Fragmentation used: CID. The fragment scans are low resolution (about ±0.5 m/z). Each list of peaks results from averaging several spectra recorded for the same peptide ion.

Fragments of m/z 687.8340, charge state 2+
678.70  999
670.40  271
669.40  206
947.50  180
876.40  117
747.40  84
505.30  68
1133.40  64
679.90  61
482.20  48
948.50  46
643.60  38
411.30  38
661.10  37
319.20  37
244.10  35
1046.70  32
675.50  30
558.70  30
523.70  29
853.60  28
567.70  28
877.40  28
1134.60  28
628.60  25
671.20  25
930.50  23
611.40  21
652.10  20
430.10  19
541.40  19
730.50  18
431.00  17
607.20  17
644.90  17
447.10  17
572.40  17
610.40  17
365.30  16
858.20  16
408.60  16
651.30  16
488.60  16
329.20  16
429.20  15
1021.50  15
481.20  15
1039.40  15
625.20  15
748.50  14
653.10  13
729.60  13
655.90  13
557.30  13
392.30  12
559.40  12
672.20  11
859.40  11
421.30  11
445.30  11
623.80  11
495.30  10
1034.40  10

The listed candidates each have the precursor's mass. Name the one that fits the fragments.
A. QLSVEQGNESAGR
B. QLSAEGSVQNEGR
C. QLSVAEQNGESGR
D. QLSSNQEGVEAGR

Selected: C, QLSVAEQNGESGR. The number of matched b and y ions is 8 for A, 7 for B, 12 for C and 6 for D.

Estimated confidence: secure, 99%
Fragment assignments: 319.20 = y3; 411.30 = b4-NH3; 482.20 = b5-NH3; 505.30 = y5; 611.40 = b6-NH3; 678.70 = prec-H2O^2; 747.40 = y7; 748.50 = y7 isotope; 853.60 = b8-NH3; 876.40 = y8; 877.40 = y8 isotope; 930.50 = y9-NH3; 947.50 = y9; 948.50 = y9 isotope